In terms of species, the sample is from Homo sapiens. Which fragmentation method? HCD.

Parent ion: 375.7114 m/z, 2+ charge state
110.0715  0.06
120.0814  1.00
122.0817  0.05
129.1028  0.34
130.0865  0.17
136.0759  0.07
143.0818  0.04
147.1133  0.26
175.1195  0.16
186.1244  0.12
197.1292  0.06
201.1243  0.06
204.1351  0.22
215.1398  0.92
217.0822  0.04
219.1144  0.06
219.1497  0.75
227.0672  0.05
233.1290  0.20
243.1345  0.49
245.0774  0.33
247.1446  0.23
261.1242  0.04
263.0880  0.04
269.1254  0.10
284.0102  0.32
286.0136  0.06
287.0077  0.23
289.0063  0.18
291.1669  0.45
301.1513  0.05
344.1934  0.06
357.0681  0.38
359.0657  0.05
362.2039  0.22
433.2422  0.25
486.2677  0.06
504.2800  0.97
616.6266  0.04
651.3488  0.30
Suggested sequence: VFAAASGK
ID confidence: 0.99
Elemental formula: C34H55N9O10; Monoisotopic mass: 749.4072 Da; Precursor error: +1.4 ppm; Backbone bonds with an ion: 7 of 7; Order taken from the database: none
Peak assignments: 120.0814: imm(F), 129.1028: y1-H2O, 130.0865: y1-NH3, 143.0818: internal AA, 147.1133: y1, 186.1244: y2-H2O, 204.1351: y2, 219.1144: internal FA, 219.1497: a2, 247.1446: b2, 291.1669: y3, 301.1513: internal AAAS, 344.1934: y4-H2O, 362.2039: y4, 433.2422: y5, 486.2677: y6-H2O, 504.2800: y6, 651.3488: y7